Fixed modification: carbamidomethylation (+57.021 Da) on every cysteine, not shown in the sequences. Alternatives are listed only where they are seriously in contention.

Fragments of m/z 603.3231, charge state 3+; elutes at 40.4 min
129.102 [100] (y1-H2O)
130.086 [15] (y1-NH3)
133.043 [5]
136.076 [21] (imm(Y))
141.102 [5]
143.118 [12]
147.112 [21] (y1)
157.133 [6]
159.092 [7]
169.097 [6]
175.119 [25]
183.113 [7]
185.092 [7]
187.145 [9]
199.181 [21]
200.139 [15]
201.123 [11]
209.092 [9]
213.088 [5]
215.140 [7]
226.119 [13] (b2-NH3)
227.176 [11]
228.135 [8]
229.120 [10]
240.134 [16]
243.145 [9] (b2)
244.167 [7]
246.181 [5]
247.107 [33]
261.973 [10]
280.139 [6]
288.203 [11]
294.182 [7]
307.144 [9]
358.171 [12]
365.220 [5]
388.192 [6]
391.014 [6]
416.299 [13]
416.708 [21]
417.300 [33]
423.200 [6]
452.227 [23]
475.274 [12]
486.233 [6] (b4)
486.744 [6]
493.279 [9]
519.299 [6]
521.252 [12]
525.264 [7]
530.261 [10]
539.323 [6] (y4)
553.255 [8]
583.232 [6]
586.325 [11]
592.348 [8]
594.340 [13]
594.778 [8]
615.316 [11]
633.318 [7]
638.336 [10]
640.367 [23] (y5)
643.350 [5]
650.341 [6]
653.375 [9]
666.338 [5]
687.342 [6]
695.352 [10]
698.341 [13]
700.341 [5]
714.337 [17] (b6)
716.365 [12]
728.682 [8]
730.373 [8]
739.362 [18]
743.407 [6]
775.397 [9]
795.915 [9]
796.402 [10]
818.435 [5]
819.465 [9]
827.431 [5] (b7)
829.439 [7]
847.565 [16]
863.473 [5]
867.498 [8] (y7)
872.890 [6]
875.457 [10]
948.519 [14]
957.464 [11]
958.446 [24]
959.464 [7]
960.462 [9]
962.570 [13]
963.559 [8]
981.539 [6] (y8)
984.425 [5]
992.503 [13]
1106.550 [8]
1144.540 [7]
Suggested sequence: NKQDLDINNITTYKK, very likely
Monoisotopic mass: 1806.9476 Da
Share of listed intensity explained: 22%
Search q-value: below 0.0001
Protein match: Calbindin (CALB1, P05937)
Location: 222-236
Protein's organism: Homo sapiens
Stretches of unproven order: N1-K2, Q3-D4, L5-D6, N9-I10, T12-K14

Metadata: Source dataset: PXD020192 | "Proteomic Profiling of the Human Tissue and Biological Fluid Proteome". Sample from Homo sapiens. Experimental condition: material: frontal cortex; clinical group: normal. Enzyme used for proteolysis: trypsin. Fragment spectra were generated by HCD and measured on Q Exactive HF.